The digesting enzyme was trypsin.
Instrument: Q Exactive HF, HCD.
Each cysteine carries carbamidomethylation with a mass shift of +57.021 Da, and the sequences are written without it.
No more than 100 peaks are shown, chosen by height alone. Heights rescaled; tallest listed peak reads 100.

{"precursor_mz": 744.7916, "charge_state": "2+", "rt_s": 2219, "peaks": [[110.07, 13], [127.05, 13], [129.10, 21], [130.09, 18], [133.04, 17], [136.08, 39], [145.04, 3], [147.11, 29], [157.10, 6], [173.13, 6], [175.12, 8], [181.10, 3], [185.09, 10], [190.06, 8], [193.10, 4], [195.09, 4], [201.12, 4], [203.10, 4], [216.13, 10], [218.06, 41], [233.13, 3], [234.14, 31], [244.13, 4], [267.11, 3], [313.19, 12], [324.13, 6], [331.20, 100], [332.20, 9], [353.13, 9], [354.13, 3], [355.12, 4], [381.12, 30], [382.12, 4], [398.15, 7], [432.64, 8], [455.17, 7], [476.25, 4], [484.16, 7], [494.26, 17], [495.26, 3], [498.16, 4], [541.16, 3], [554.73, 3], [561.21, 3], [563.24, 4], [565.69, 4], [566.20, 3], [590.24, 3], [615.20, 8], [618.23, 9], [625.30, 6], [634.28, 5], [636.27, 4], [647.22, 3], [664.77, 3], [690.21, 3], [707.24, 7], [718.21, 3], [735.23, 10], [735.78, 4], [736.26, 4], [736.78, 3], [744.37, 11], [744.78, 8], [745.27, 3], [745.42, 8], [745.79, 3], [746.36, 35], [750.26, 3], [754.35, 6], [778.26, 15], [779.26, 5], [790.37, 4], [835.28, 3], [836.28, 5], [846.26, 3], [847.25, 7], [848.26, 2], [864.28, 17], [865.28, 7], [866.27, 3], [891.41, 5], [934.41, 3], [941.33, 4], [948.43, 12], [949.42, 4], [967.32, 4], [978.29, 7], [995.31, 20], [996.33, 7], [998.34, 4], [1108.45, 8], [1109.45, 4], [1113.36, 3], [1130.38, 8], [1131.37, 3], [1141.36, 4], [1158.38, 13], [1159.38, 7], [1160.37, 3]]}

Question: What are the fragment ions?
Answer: [(147.11, "y1"), (234.14, "y2"), (331.20, "y3"), (494.26, "y4"), (625.30, "y5"), (754.35, "y6"), (891.41, "y7"), (948.43, "y8"), (1108.45, "y9"), (554.73, "y9^2"), (636.27, "y10^2"), (664.77, "y11^2"), (218.06, "b2"), (381.12, "b3"), (541.16, "b4"), (735.23, "b6"), (864.28, "b7"), (432.64, "b7^2"), (995.31, "b8"), (498.16, "b8^2"), (1158.38, "b9"), (129.10, "y1-H2O"), (130.09, "y1-NH3"), (216.13, "y2-H2O"), (313.19, "y3-H2O"), (476.25, "y4-H2O"), (846.26, "b7-H2O"), (133.04, "a1"), (190.06, "a2"), (353.13, "a3"), (707.24, "a6"), (836.28, "a7"), (967.32, "a8"), (1130.38, "a9"), (735.78, "precursor-H2O^2"), (744.78, "precursor^2"), (157.10, "internal-PS-CO"), (185.09, "internal-PS"), (195.09, "internal-GH"), (267.11, "internal-HE"), (324.13, "internal-GHE"), (355.12, "internal-CGH"), (398.15, "internal-HEM"), (455.17, "internal-GHEM"), (484.16, "internal-CGHE"), (561.21, "internal-HEMY"), (110.07, "H immonium"), (136.08, "Y immonium"), (332.20, "y3 isotope"), (354.13, "a3 isotope"), (382.12, "b3 isotope"), (495.26, "y4 isotope"), (865.28, "b7 isotope"), (996.33, "b8 isotope"), (1159.38, "b9 isotope")]

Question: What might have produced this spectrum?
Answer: CGYCGHEMYPSK, very high